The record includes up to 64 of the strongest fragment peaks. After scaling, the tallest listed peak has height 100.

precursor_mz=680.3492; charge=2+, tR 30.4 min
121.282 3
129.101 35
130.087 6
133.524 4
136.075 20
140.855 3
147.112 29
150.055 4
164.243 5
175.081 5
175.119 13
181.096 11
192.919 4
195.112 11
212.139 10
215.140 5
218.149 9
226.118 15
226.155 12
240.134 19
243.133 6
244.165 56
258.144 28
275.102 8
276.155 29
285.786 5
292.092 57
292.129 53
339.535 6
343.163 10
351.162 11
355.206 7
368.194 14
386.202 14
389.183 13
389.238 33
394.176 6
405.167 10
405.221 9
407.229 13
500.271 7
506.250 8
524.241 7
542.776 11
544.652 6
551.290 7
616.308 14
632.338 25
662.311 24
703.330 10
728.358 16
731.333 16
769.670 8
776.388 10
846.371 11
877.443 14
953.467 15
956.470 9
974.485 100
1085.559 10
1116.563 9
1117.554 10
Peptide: KEQPTGSPQYPK (99%)
Molecular formula: C60H94N16O20
Calculated monoisotopic mass: 1358.6830 Da
Precursor error: +0.6 ppm
Bonds covered: 9 of 11
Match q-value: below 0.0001
Neutral mass: 1358.684 Da
Fragment assignments: 129.10 is y_1-H2O, 130.09 is y_1-NH3, 136.08 is immonium Y, 147.11 is y_1, 226.12 is internal QP, 226.16 is y_2-H2O, 240.13 is b_2-H2O, 244.17 is y_2, 258.14 is b_2, 292.13 is internal QY, 343.16 is internal PTGS, 368.19 is b_3-H2O, 386.20 is b_3, 389.18 is internal PQY, 407.23 is y_3, 542.78 is y_10-H2O++, 616.31 is y_11++, 632.34 is y_5, 728.36 is b_7, 776.39 is y_7, 877.44 is y_8, 953.47 is b_9, 956.47 is y_9-H2O, 974.49 is y_9

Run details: Sample details: organism: Cuerna striata; material: spermatostyles (pooled from several males); extract: SDS-PAGE gel slice, in-gel tryptic digest; fraction: gel slice 2. Proteins were proteolysed with trypsin. The data come from Orbitrap Fusion Lumos.